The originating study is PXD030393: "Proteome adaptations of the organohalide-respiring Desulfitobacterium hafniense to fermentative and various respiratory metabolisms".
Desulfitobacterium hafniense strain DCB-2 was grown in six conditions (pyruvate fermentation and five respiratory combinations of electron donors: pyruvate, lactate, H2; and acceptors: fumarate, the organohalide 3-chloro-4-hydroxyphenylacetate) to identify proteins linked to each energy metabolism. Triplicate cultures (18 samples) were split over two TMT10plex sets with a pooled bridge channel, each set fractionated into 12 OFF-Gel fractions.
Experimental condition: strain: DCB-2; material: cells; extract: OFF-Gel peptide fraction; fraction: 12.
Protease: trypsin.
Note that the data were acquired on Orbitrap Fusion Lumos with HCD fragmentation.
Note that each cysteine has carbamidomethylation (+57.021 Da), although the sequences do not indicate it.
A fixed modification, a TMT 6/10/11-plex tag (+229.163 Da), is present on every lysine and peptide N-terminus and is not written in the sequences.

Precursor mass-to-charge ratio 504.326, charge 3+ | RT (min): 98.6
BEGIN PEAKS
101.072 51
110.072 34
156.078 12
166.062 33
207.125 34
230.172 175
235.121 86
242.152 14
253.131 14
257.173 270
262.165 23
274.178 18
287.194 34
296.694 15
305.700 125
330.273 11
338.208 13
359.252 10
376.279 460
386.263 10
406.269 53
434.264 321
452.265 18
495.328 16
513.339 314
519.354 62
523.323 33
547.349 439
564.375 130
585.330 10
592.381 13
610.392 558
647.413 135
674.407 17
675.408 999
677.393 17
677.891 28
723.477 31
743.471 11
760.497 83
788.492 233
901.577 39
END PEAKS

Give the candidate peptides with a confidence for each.
GFLQILPHK, firm

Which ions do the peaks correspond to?
675.41 -> b_4; 610.39 -> y_3; 376.28 -> y_1; 547.35 -> b_3; 434.26 -> b_2; 513.34 -> y_2; 257.17 -> y_2 2+; 788.49 -> b_5; 230.17 -> whole tag; 647.41 -> a_4; 305.70 -> y_3 2+; 235.12 -> internal-PH; 760.50 -> a_5; 519.35 -> a_3; 406.27 -> a_2; 101.07 -> immonium Q; 901.58 -> b_6; 287.19 -> b_1; 110.07 -> immonium H; 207.13 -> internal-PH-CO; 723.48 -> y_4; 495.33 -> y_2-H2O; 242.15 -> internal-LQ; 592.38 -> y_3-H2O; 359.25 -> y_1-NH3